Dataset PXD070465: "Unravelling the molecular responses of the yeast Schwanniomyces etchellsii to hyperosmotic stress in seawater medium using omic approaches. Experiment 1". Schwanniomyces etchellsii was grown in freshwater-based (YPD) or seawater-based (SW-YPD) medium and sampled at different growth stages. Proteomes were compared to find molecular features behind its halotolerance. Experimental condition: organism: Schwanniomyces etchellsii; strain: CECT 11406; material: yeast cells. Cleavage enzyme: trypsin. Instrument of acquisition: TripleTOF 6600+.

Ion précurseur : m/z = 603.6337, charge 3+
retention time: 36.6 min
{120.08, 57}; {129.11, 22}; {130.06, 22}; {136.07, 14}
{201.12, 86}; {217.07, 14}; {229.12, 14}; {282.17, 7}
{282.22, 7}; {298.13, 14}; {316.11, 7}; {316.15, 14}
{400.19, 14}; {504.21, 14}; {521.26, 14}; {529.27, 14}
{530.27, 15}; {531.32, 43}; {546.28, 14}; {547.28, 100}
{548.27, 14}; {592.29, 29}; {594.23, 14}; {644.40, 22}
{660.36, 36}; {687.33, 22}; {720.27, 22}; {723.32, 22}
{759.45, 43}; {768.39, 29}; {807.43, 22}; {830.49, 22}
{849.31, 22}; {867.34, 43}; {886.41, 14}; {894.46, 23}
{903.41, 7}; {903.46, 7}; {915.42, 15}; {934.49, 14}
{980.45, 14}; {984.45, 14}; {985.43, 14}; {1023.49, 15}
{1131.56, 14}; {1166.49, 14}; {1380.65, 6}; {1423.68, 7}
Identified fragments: imm. F at 120.08, a_2 at 201.12, b_2 at 229.12, b_3-H2O at 298.13, b_3 at 316.15, y_5-H2O at 529.27, y_5 at 547.28, y_6 at 660.36, b_6 at 687.33, b_7-H2O at 768.39, y_7 at 807.43, y_8 at 894.46, b_8 at 915.42, b_9-H2O at 984.45, y_9 at 1023.49, y_12 at 1380.65
First choice: DLSIEEVESFIGQTNK
Match confidence: confident
Modified residues: none; Matched intensity: 46%; Cleavages seen: 9 of 15; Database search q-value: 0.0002; Measured neutral mass: 1807.879 Da; Order not fixed by the main ion series: D1-L2, G12-K16